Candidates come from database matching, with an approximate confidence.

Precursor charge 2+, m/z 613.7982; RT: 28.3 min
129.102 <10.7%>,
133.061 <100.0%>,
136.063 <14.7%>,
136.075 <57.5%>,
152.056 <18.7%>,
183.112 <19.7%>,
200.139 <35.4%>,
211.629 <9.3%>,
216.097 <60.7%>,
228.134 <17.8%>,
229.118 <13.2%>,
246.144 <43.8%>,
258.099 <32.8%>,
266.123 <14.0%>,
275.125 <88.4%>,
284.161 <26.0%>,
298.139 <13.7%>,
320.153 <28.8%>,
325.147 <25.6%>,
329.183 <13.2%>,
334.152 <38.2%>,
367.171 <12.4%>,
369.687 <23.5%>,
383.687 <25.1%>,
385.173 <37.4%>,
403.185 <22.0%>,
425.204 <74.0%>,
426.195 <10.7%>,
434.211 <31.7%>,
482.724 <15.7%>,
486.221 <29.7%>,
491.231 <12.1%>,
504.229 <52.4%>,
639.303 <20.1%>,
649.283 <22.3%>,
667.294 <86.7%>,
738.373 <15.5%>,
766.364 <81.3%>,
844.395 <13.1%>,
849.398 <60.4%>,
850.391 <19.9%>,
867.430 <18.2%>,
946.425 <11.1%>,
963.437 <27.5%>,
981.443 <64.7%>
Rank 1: HHQTYVTNLN [99%]
Chemical formula: C53H79N17O17
Mass error: -1.7 ppm
Intensity explained: 81%
Backbone bonds with an ion: 8 of 9
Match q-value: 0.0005
Neutral mass: 1225.582 Da
Assigned peaks:
- y1, 133.06
- y2, 246.14
- b2, 275.13
- b3, 403.19
- b4, 504.23
- b5, 667.29
- b5^2+, 334.15
- b6, 766.36
- b6^2+, 383.69
- b7^2+, 434.21
- b8, 981.44
- b8^2+, 491.23
- y2-H2O, 228.13
- y2-NH3, 229.12
- b3-H2O, 385.17
- b4-H2O, 486.22
- b5-H2O, 649.28
- b5-H2O^2+, 325.15
- b7-H2O, 849.40
- b7-NH3, 850.39
- b7-H2O^2+, 425.20
- b8-H2O, 963.44
- b8-NH3^2+, 482.72
- a5, 639.30
- a6, 738.37
- TN internal, 216.10
- HQ internal, 266.12
- TNL internal, 329.18
- HQT internal, 367.17
- immonium Y, 136.08

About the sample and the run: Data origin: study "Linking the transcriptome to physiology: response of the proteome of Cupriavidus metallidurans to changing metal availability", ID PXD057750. Species sampled: Cupriavidus metallidurans CH34. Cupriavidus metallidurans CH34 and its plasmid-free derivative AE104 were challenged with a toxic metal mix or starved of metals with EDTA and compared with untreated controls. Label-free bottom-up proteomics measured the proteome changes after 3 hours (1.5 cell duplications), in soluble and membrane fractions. Sample details: medium: Tris-buffered mineral salt medium with sodium gluconate. The digestion used trypsin. Instrument: Orbitrap Exploris 480 (fragmentation by HCD).